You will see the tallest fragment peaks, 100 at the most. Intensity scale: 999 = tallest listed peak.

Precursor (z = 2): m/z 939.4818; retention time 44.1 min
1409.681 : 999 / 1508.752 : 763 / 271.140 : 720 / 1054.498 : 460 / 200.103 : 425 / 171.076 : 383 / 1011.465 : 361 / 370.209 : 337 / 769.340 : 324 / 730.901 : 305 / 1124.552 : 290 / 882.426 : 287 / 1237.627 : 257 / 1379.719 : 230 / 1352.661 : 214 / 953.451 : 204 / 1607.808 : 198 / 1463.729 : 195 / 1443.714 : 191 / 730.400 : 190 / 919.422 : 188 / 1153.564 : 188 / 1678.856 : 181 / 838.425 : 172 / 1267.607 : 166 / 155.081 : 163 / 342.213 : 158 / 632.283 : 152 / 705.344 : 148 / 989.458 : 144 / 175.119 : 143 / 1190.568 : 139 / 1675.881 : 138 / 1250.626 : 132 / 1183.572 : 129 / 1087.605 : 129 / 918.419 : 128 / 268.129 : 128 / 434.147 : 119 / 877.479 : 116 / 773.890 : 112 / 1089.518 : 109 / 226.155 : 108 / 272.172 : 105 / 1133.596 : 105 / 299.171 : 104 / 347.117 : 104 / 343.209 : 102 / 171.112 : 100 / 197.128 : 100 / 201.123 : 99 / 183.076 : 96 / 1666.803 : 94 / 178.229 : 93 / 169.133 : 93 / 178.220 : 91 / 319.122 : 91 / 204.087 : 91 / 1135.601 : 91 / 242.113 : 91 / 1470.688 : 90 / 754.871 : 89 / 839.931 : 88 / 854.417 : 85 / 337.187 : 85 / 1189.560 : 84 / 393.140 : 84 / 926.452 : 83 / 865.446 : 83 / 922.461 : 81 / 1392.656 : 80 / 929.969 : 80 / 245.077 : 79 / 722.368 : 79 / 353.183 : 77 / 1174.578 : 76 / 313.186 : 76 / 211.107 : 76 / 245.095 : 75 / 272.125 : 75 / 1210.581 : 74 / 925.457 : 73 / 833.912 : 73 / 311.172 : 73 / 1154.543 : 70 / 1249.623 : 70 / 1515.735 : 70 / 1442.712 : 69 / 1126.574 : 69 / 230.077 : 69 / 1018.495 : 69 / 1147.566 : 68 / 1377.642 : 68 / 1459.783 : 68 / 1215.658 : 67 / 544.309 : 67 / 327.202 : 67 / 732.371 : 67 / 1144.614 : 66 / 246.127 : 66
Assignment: AQAVVGDLLELHC(+57.02)EAPR
ID confidence: 0.99
Alternative assignments: none
Molecular formula: C80H132N24O26S
Theoretical neutral mass: 1876.9465 Da
Matched intensity: 45%
Cleavages seen: 14 of 16
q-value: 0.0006
Order not shown by the fragments: A1-Q2, C13-E14
Annotated peaks: 171.112 (int. AV), 175.119 (y1), 183.076 (b2-17), 200.103 (b2), 271.140 (b3), 272.125 (int. VGD), 272.172 (y2), 299.171 (int. QAV), 327.202 (int. AVVG), 342.213 (a4), 343.209 (y3), 353.183 (b4-17), 370.209 (b4), 632.283 (y5), 705.344 (y12^2), 769.340 (y6), 839.931 (y15^2), 882.426 (y7), 1011.465 (y8), 1124.552 (y9), 1237.627 (y10), 1352.661 (y11), 1392.656 (y12-17), 1409.681 (y12), 1508.752 (y13), 1607.808 (y14), 1678.856 (y15)

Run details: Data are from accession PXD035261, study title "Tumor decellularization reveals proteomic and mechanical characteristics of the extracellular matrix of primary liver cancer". This sample is of Homo sapiens origin. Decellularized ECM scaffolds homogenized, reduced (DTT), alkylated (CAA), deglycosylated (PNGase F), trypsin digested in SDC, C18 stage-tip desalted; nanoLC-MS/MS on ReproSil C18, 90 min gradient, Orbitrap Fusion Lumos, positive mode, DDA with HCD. Peptides were produced with trypsin as the protease. Acquired on Orbitrap Fusion Lumos with HCD.